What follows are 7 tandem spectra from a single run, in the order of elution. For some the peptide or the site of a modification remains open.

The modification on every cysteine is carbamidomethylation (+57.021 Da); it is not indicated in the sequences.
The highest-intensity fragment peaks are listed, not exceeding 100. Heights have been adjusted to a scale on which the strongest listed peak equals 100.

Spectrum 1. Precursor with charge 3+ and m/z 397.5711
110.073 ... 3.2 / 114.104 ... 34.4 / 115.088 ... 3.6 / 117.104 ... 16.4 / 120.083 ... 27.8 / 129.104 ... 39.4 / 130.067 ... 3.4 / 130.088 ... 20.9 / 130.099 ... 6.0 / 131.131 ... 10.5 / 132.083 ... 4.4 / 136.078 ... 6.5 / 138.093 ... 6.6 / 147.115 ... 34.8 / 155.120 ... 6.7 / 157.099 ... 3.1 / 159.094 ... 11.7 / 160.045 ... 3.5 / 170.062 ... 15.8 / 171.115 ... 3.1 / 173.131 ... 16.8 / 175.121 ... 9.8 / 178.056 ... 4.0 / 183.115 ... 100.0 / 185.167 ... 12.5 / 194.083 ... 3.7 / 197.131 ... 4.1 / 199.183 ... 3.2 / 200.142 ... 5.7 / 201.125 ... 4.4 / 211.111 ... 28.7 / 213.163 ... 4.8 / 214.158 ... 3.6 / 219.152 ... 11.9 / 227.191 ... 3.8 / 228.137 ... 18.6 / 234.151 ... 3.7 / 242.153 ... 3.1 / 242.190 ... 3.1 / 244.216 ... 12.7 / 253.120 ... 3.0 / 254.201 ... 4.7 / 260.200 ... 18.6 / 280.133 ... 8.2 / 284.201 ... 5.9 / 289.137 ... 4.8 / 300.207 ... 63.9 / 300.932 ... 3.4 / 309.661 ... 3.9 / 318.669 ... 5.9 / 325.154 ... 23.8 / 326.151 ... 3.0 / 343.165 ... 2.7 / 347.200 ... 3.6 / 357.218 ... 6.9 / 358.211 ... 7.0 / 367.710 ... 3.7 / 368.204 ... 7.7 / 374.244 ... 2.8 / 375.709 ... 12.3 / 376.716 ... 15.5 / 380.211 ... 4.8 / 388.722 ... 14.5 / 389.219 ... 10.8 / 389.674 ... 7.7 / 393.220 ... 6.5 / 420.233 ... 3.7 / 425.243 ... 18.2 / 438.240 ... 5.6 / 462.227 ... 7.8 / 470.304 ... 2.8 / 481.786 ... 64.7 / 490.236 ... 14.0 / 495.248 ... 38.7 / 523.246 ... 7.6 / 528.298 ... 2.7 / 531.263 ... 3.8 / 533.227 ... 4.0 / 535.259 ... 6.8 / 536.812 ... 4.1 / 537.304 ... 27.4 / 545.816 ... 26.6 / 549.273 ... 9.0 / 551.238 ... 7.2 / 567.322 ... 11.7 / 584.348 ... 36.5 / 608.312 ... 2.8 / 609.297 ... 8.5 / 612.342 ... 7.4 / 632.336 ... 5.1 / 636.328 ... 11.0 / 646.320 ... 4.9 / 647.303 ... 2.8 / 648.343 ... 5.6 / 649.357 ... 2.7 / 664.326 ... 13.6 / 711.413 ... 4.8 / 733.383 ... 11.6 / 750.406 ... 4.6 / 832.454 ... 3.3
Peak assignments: y1+ +R at 175.121, y5+ at 649.357, y6+ +T at 750.406, y6++ at 375.709, y7++ +V at 425.243, y8++ +L at 481.786, y9++ +Q at 545.816, b2+ +VQ at 228.137, y5-NH3+ at 632.336, y6-NH3+ at 733.383, y7-NH3+ at 832.454, y9-H2O++ at 536.812, y9-NH3++ at 537.304, b2-NH3+ at 211.111, a2+ at 200.142, imm(F) at 120.083
Rank 1: VQLVTGFNRR at M+1, confident, 99%

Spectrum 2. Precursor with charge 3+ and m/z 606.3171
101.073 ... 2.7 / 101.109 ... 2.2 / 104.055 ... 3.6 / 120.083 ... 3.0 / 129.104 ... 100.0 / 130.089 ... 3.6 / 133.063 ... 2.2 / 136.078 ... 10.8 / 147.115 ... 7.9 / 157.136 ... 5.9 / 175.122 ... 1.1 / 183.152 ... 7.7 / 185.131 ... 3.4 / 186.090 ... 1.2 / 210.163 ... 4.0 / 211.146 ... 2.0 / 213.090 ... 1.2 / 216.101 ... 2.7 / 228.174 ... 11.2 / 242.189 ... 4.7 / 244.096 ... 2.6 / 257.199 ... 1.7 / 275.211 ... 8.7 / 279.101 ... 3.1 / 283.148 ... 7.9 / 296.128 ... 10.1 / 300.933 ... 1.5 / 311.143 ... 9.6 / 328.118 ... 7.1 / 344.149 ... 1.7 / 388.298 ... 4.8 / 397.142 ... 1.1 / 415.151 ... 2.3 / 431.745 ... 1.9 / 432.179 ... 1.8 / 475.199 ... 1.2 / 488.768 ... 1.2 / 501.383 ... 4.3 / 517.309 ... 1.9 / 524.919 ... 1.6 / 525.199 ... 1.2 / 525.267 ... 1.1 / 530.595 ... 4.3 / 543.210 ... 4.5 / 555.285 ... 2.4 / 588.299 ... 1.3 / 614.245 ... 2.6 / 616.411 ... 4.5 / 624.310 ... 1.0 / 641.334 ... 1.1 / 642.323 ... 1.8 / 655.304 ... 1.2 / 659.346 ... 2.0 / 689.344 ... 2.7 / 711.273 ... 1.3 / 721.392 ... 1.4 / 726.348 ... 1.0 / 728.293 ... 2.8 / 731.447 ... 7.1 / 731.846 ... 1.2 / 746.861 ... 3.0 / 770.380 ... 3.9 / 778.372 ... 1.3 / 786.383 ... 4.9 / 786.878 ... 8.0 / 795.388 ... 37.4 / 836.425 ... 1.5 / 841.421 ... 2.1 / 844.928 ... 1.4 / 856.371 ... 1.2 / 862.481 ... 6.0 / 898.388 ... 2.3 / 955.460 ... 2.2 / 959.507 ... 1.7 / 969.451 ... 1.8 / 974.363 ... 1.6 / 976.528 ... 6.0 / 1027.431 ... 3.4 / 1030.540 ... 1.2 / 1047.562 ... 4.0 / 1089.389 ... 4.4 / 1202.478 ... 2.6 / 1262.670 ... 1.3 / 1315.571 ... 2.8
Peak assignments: y1+ +K at 147.115, y2+ +K at 275.211, y3+ +L at 388.298, y4+ +I at 501.383, y5+ +D at 616.411, y6+ +D at 731.447, y7+ +M at 862.481, y7++ at 431.745, y8+ +N at 976.528, y8++ at 488.768, y9+ +A at 1047.562, y12++ +DSQ at 689.344, y13++ +N(+0.98) at 746.861, y14++ +P at 795.388, y14+++ at 530.595, y15++ +V at 844.928, b2+ +KV at 228.174, b5+ +PN(+0.98)D at 555.285, b6+ +S at 642.323, b7+ +Q at 770.380, b8+ +A at 841.421, b9+ +N at 955.460, y1-H2O+ at 129.104, y1-NH3+ at 130.089, y2-H2O+ at 257.199, y8-NH3+ at 959.507, y9-NH3+ at 1030.540, y14-H2O++ at 786.383, y14-NH3++ at 786.878, b2-H2O+ at 210.163, b2-NH3+ at 211.146, b6-H2O+ at 624.310, a1+ at 101.109, internal PN(+0.98)D at 328.118, internal DDI at 344.149, internal PN(+0.98)DS at 415.151, internal PN(+0.98)DSQ at 543.210, imm(Q) at 101.073, imm(M) at 104.055
Rank 1: KVPN(+0.98)DSQANMDDILKK, confident, 98%

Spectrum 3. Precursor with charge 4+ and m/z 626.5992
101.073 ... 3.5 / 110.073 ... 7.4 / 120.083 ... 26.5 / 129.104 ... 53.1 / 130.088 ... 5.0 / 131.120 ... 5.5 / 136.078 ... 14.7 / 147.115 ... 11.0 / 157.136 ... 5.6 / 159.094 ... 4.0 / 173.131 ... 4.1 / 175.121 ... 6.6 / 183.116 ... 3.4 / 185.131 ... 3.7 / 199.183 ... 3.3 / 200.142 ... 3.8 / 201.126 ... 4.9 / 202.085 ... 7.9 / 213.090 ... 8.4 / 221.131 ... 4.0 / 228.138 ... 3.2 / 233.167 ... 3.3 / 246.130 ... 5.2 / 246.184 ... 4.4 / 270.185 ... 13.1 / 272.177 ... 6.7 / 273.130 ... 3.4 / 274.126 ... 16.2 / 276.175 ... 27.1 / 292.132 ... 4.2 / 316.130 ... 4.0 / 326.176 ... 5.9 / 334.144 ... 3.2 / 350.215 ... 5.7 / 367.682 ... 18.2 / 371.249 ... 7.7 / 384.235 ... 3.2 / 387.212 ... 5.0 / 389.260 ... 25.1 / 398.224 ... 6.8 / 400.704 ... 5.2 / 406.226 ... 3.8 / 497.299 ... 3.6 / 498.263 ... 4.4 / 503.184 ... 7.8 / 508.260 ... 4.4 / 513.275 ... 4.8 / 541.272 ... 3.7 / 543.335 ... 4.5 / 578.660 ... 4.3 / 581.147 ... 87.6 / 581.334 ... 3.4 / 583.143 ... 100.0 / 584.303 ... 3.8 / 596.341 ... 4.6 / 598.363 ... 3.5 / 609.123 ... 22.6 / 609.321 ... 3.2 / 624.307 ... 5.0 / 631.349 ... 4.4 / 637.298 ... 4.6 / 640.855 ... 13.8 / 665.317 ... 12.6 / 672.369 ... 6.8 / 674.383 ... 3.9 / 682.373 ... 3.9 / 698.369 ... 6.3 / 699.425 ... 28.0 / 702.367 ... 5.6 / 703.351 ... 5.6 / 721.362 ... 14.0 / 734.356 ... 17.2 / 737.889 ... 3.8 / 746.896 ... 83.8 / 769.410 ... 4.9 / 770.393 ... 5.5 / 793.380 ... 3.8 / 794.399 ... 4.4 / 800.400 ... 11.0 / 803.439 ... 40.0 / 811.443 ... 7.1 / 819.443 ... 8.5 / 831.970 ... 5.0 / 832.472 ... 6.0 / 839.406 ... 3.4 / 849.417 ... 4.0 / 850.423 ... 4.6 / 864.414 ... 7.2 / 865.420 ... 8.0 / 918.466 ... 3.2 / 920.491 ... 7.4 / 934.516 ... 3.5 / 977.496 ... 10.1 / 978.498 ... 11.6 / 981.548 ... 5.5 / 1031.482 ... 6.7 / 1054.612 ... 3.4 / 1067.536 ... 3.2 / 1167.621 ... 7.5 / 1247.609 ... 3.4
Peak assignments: y1+ +R at 175.121, y6+ at 699.425, y6++ at 350.215, y9+ +QQV at 1054.612, y10++ +H at 596.341, y14++ at 831.970, y15+++ +A at 578.660, b3+ +FIH at 398.224, b4+ +V at 497.299, b6+ +AN at 682.373, b7+ +S at 769.410, a2+ at 233.167, imm(Q) at 101.073, imm(H) at 110.073, imm(F) at 120.083, imm(W) at 159.094, y14++ iso1 at 832.472
Rank 1: FIHVANSATALWHQQVPTNLVR at M+1, likely, 75%

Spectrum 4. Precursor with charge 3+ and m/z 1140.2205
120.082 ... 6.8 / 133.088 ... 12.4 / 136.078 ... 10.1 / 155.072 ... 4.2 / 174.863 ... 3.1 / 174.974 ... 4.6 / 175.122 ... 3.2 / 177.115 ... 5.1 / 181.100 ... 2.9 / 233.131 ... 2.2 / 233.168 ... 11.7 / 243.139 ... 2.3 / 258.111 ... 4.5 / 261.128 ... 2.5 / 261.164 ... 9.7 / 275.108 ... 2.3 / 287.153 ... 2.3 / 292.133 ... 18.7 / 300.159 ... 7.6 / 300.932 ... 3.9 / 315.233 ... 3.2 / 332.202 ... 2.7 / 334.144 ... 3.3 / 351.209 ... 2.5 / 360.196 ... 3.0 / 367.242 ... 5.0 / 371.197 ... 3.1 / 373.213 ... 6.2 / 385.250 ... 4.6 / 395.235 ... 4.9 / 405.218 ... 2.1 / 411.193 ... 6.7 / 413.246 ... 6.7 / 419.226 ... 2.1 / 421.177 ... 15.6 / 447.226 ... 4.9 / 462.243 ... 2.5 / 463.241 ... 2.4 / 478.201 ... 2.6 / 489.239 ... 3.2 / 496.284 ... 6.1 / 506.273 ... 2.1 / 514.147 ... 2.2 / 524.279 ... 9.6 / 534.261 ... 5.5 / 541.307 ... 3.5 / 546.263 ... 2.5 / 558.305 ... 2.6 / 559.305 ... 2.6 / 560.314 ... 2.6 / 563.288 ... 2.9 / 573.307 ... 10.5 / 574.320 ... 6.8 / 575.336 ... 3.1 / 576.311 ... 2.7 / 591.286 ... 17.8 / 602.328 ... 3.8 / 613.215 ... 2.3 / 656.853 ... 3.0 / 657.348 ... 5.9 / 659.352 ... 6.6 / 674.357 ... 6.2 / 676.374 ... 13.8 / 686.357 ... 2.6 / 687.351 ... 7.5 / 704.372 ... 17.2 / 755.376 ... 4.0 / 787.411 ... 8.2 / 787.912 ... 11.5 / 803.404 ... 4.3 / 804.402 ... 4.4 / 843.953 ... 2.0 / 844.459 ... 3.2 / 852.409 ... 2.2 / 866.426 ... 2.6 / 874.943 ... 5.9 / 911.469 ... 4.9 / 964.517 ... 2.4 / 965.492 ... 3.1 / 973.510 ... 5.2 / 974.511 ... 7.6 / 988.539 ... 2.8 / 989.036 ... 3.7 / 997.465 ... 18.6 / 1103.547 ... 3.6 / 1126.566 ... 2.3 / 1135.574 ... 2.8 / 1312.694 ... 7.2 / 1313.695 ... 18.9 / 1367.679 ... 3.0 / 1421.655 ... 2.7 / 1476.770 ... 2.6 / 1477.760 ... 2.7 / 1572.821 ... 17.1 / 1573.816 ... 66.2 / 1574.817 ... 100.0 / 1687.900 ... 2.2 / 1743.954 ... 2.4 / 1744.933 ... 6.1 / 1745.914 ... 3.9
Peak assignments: y3+ +PEK at 373.213, y7+ at 755.376, y9+ +GV at 911.469, y13+ at 1367.679, y17++ at 874.943, b2+ +LF at 261.164, b3+ +A at 332.202, b4+ +D at 447.226, b5+ +L at 560.314, y17-NH3++ at 866.426, a2+ at 233.168, imm(F) at 120.082
Rank 1: LFADLETDFDVMGNTPNGININDGVGSTHPEK at M+1, probable, 85% or LFADLETDFDVMGN(+0.98)TPNGININDGVGSTHPEK, unlikely, 5%
Deamidation and a 13C precursor both add about 1 Da.

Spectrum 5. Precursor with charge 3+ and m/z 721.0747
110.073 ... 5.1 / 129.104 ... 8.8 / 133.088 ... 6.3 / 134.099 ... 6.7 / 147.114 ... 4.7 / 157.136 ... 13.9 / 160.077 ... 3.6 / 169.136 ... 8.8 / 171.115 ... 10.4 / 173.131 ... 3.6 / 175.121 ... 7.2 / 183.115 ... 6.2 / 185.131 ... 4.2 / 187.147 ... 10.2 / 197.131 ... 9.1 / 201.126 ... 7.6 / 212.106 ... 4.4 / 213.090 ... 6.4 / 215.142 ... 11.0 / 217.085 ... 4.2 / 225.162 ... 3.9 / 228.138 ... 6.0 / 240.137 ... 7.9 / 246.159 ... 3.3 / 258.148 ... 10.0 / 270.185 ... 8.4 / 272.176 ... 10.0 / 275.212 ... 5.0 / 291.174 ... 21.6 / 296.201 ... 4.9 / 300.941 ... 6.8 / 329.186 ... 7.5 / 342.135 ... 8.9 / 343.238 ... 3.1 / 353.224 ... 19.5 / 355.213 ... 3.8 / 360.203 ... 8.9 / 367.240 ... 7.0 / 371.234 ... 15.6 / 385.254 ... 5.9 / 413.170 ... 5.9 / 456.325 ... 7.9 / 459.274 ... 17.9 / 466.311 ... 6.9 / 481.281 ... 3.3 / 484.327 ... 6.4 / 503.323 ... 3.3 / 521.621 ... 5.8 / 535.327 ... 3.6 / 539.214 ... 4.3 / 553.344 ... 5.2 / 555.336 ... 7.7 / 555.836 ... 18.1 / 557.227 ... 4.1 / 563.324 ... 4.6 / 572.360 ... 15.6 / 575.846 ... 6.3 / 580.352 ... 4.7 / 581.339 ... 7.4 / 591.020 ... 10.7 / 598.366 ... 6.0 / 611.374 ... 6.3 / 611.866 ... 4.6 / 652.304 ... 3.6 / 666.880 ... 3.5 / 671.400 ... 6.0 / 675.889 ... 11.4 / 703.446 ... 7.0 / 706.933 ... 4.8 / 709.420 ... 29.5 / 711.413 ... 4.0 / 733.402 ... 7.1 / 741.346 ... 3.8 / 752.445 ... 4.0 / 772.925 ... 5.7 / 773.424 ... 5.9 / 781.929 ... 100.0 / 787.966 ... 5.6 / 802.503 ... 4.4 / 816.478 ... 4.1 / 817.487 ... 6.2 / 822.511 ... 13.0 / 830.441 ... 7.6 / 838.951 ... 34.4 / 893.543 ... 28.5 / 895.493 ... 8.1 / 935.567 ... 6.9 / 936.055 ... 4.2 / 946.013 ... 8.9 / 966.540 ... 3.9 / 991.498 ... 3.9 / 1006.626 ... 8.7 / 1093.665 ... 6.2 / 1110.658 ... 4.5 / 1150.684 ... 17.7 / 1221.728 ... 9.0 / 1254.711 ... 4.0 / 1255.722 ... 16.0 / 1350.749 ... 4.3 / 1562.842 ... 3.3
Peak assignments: y1+ +R at 175.121, y2+ +A at 246.159, y3+ +N at 360.203, y4+ +V at 459.274, y5+ +I at 572.360, y6+ +H at 709.420, y6++ at 355.213, y7+ +L at 822.511, y8+ +A at 893.543, y9+ +I at 1006.626, y10+ +S at 1093.665, y11+ +G at 1150.684, y11++ at 575.846, y12+ +A at 1221.728, y13++ +E at 675.889, y14++ +D at 733.402, y15+ +P at 1562.842, y15++ at 781.929, y16++ +N at 838.951, y17++ +L at 895.493, y18++ +T at 946.013, b2+ +LG at 171.115, b3+ +V at 270.185, b4+ +T at 371.234, b6+ +LN at 598.366, y5-NH3+ at 555.336, y13-H2O++ at 666.880, y15-H2O++ at 772.925, y16-NH3++ at 830.441, b4-H2O+ at 353.224, b5-H2O+ at 466.311, b6-H2O+ at 580.352, b6-NH3+ at 581.339, a4+ at 343.238, internal IA-CO at 157.136, internal VT-CO at 173.131, internal VT-H2O at 183.115, internal IA at 185.131, internal TL-CO at 187.147, internal TL-H2O at 197.131, internal VT at 201.126, internal NP at 212.106, internal PD at 213.090, internal TL at 215.142, internal LN at 228.138, internal GVT-H2O at 240.137, internal GVT at 258.148, internal TLN at 329.186, internal PDE at 342.135, internal PDEA at 413.170, internal PDEAGS at 557.227, imm(H) at 110.073, y15-H2O++ iso1 at 773.424
Rank 1: LGVTLNPDEAGSIALHIVNAR at M+1, confident, 99%

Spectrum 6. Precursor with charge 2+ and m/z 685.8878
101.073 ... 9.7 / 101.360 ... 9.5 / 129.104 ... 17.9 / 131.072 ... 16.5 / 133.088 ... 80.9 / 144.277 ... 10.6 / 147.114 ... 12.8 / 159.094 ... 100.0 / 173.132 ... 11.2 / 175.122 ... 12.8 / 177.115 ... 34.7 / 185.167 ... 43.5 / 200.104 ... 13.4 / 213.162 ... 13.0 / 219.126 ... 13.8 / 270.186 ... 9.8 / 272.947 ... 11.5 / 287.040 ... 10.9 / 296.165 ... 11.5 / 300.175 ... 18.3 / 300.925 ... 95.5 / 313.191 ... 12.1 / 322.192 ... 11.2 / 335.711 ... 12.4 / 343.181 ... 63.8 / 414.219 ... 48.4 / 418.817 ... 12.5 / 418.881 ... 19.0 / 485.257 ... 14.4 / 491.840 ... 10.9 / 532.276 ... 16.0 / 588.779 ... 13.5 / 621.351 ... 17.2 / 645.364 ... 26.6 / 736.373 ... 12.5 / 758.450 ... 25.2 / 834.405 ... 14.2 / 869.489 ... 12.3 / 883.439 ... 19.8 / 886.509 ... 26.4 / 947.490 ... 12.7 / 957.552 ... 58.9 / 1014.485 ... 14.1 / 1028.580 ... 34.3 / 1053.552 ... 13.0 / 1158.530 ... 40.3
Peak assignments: y1+ +K at 147.114, y5+ at 532.276, y6+ +I at 645.364, y7+ +L at 758.450, y8+ +Q at 886.509, y9+ +A at 957.552, y10+ +A at 1028.580, b2+ +(+43.01)-LW at 343.181, b3+ +A at 414.219, b4+ +A at 485.257, y8-NH3+ at 869.489, a1+ at 129.104, internal AQ at 200.104, internal AQL at 313.191, imm(Q) at 101.073, imm(W) at 159.094
Rank 1: (+43.01)-LWAAQLINAAEK, probable, 85%

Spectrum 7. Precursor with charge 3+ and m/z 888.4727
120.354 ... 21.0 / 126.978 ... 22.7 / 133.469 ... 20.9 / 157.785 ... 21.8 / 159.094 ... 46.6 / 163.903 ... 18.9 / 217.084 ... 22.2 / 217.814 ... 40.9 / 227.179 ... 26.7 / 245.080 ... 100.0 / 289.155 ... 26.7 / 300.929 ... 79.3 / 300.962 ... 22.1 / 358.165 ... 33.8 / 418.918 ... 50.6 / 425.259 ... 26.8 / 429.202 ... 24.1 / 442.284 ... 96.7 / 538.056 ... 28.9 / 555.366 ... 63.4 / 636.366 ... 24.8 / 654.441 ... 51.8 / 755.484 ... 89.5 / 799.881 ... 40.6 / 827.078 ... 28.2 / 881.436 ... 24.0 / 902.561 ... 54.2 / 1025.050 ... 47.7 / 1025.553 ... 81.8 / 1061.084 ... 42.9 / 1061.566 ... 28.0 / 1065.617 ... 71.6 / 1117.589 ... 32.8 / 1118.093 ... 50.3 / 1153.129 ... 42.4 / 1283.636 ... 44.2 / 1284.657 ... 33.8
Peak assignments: y4+ at 442.284, y5+ +L at 555.366, y6+ +V at 654.441, y7+ +T at 755.484, y8+ +F at 902.561, y9+ +Y at 1065.617, y17++ at 1025.050, y19++ +NA at 1117.589, y20++ +A at 1153.129, b2+ +DE at 245.080, b3+ +I at 358.165, b4+ +A at 429.202, b12+ at 1283.636, y4-NH3+ at 425.259, a2+ at 217.084, imm(W) at 159.094, y17++ iso1 at 1025.553, y19++ iso1 at 1118.093
Rank 1: DEIANAGLDRDIWQYFTVLPGIR at M+1, likely, 65% or DEIANAGLDRDIWQ(+0.98)YFTVLPGIR, unlikely, 35%
Deamidation and a 13C precursor both add about 1 Da.

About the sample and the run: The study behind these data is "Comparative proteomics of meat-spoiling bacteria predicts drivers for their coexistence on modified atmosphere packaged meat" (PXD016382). Sample conditions: material: bacterial cells; medium: meat simulation medium; time: exponential growth phase. Proteolytic enzyme: trypsin. MS/MS on Q Exactive HF-X, fragmentation by HCD.